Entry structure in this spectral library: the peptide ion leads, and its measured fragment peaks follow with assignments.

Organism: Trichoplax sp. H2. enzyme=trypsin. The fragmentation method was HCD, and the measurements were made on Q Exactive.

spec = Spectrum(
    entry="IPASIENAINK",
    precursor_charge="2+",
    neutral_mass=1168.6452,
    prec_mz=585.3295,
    msms=[(84.0450, 55, "immonium E-H2O"), (84.0812, 203, "immonium K-NH3"), (86.0969, 999, "immonium L/I"), (86.4190, 35), (96.7587, 170), (101.0711, 57), (102.0551, 62, "immonium E"), (110.0715, 113), (117.9532, 34), (120.0809, 45), (129.1022, 268, "y1-H2O"), (130.0864, 117, "y1-NH3"), (136.0756, 160), (136.3915, 29), (141.1021, 208, "internal PA-CO"), (143.1181, 51), (147.1124, 140, "y1"), (169.0971, 217, "internal PA"), (175.1183, 65), (179.5373, 31), (183.1489, 300, "a2"), (199.1807, 42), (207.1126, 35), (210.6963, 31), (211.1438, 188, "b2"), (215.1390, 51), (226.1182, 61), (250.4198, 34), (256.1286, 34, "internal PAS"), (261.1556, 142, "y2"), (261.9722, 34), (282.1807, 33, "b3"), (335.1766, 31), (354.3386, 33), (365.8024, 34), (374.2391, 35, "y3"), (399.7219, 29), (401.4703, 30), (408.5648, 33), (464.7603, 114), (528.7844, 263, "y10++"), (554.4861, 36), (559.3207, 43, "y5"), (688.3613, 52, "y6"), (718.3715, 70), (786.1633, 39), (888.4759, 144, "y8"), (928.5030, 49), (959.5131, 154, "y9")]
)
Estimated confidence: 99%